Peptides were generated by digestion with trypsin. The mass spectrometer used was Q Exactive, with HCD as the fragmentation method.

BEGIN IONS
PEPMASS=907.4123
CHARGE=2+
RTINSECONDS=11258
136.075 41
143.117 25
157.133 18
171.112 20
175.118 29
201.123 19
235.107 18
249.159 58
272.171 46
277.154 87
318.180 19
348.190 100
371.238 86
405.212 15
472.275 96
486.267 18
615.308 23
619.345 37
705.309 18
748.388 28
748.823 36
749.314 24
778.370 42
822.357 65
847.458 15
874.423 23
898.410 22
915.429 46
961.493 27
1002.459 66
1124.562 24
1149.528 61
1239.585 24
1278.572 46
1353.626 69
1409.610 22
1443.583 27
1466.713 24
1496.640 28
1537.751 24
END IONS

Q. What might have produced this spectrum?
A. GIFSMEFSHYEDVPR
Assignment confidence: near certain
Alternatives: -

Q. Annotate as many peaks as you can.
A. 175.12 = y1; 272.17 = y2; 371.24 = y3; 486.27 = y4; 615.31 = y5; 778.37 = y6; 915.43 = y7; 1002.46 = y8; 1149.53 = y9; 1278.57 = y10; 1409.61 = y11; 705.31 = y11++; 1496.64 = y12; 748.82 = y12++; 822.36 = y13++; 171.11 = b2; 318.18 = b3; 405.21 = b4; 1443.58 = b12; 143.12 = a2; 898.41 = precursor-H2O++; 235.11 = FS internal; 348.19 = IFS internal; 136.08 = Y immonium

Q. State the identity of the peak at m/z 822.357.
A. m/z 822.357 is labelled y13++, which refers to the last 13 residues (FSMEFSHYEDVPR), charge 2+.

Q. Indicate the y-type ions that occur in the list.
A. y1, y2, y3, y4, y5, y6, y7, y8, y9, y10, y11, y12 and y13.